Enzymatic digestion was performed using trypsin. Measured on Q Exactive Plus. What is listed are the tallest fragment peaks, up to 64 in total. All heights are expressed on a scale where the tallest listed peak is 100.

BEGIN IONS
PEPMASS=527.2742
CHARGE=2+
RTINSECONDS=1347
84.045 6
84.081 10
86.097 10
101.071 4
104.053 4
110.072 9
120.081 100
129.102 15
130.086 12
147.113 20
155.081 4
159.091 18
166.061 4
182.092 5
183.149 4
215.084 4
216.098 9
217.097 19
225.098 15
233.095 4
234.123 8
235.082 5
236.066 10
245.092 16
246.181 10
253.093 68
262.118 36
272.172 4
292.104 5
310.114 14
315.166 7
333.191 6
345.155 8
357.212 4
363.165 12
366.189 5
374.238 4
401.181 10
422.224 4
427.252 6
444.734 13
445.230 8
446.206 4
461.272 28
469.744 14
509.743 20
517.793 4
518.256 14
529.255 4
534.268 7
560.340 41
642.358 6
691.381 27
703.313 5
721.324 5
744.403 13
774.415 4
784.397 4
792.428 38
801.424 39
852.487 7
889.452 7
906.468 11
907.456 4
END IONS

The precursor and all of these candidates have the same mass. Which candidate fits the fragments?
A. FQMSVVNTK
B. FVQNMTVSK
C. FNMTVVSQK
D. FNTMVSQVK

Candidate D.

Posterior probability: 99%
Identified fragments:
* 84.045 = imm Q-17
* 84.081 = imm K-17
* 101.071 = imm Q
* 104.053 = imm M
* 120.081 = imm F
* 129.102 = y1-18
* 130.086 = y1-17
* 147.113 = y1
* 215.084 = int TM-18
* 216.098 = int NT
* 233.095 = int TM
* 234.123 = a2
* 245.092 = b2-17
* 246.181 = y2
* 262.118 = b2
* 315.166 = int VSQ
* 345.155 = b3-18
* 357.212 = y3-17
* 363.165 = b3
* 374.238 = y3
* 444.734 = y8-18(2+)
* 445.230 = y8-17(2+)
* 446.206 = int NTMV
* 461.272 = y4
* 560.340 = y5
* 691.381 = y6
* 774.415 = y7-18
* 792.428 = y7
* 889.452 = y8-17
* 906.468 = y8
Probably co-isolated: DHGPLSNWK [z=2] - b2 253.093, b3 310.114, y2 333.191, y4 534.268, b7 721.324, y6 744.403, y7 801.424